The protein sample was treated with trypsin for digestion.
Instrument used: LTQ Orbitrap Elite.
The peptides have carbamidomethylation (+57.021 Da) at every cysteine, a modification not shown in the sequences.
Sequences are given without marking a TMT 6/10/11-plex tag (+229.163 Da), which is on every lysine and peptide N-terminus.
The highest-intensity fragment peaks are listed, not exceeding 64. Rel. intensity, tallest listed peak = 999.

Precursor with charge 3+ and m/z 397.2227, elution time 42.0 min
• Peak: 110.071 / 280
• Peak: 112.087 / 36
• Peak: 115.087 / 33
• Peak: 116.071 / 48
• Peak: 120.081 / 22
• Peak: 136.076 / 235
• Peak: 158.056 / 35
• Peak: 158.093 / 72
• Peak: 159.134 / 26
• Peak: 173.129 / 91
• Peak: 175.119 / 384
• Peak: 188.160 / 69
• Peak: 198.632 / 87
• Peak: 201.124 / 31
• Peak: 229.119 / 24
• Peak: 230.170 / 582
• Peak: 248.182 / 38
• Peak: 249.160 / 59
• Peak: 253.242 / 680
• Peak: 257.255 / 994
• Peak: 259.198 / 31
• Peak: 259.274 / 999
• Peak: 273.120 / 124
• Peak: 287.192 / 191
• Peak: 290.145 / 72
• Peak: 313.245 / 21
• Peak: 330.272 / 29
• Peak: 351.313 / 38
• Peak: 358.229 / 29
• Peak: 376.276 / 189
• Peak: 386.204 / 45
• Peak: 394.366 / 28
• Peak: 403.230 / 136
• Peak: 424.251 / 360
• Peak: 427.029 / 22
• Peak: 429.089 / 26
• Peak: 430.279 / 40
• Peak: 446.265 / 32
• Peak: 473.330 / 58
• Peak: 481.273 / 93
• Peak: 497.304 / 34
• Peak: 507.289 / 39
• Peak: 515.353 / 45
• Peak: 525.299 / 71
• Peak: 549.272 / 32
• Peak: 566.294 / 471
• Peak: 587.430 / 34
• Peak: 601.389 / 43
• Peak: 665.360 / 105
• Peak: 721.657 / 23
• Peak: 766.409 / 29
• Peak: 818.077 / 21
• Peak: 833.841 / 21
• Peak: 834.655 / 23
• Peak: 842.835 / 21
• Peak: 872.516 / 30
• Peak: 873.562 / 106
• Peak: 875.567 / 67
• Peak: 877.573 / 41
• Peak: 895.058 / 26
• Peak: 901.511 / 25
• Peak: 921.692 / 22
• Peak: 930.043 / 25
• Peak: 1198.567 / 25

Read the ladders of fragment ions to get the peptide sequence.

Precursor neutral mass is 1188.646 Da (m/z 397.2227, charge state 3+).

With water plus a proton (19.018) as the starting point, the y ladder from the C-terminus reads:
y1 175.119: +156.101 = R
y2 290.145: +115.026 = D
y3 403.230: +113.085 = L/I
y4 566.294: +163.064 = Y
y5 665.360: +99.066 = V
y6 766.409: +101.049 = T
Remainder from the last y ion to MH+: 423.24 = possibly G + H, after taking off the terminal +229.16

b series, N-terminal residue first, counted from a proton (1.007):
b1 287.192: +286.185 = G with the terminal +229.16
b2 424.251: +137.059 = H
b3 525.299: +101.048 = T

The matched sequence, GHTVYLDR, has a theoretical mass of 1188.645 Da. Caveat: nothing in these steps tells L from I.

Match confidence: 99%
Peak annotations: [(230.170, "tag ion"), (566.294, "y4+"), (175.119, "y1+"), (424.251, "b2+"), (110.071, "H immonium"), (136.076, "Y immonium"), (287.192, "b1+"), (403.230, "y3+"), (273.120, "y2-NH3+"), (665.360, "y5+"), (290.145, "y2+"), (158.093, "y1-NH3+"), (525.299, "b3+"), (386.204, "y3-NH3+"), (507.289, "b3-H2O+"), (112.087, "R-NH3 immonium"), (497.304, "a3+"), (549.272, "y4-NH3+"), (259.198, "a1+"), (766.409, "y6+")]